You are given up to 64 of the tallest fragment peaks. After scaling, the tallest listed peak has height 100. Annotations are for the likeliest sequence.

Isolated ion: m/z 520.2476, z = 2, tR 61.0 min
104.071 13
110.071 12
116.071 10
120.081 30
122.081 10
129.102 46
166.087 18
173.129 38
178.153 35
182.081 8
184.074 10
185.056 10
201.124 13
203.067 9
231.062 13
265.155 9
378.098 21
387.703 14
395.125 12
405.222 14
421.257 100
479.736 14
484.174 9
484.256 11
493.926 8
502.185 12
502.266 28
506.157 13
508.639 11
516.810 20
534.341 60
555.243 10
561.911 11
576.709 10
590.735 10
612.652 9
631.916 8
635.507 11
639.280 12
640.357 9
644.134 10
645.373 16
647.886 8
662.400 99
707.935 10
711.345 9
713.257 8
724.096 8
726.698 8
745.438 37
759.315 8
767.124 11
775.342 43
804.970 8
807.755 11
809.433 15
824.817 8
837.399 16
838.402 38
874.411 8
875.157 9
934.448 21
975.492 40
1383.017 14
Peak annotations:
120.081: Imm-F
166.087: y1
203.067: a2
231.062: b2
265.155: y2
378.098: b3
405.222: y6 2+
421.257: y3
506.157: b4
534.341: y4
555.243: b5-CH4SO
645.373: y5-NH3
662.400: y5
711.345: b6-CH4SO
745.438: y6-CH4SO
775.342: b6
809.433: y6
874.411: b7
Interpretation: DDM[+15.9949]QIRVF, probability 99%
Modifications: oxidation on M3
Chemical formula: C44H70N12O15S
Explained intensity: 44%
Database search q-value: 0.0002
Source protein: Coatomer subunit beta' (COPB2, P35606)
Protein's organism: Homo sapiens
Residues whose order the peaks leave open: none

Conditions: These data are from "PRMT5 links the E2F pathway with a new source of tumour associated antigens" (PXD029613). The sample originates from Homo sapiens. Experimental condition: strain: HCT116; material: colon cancer cells. Sample preparation did not include digestion with a protease. The mass spectrometer was Orbitrap Fusion Lumos.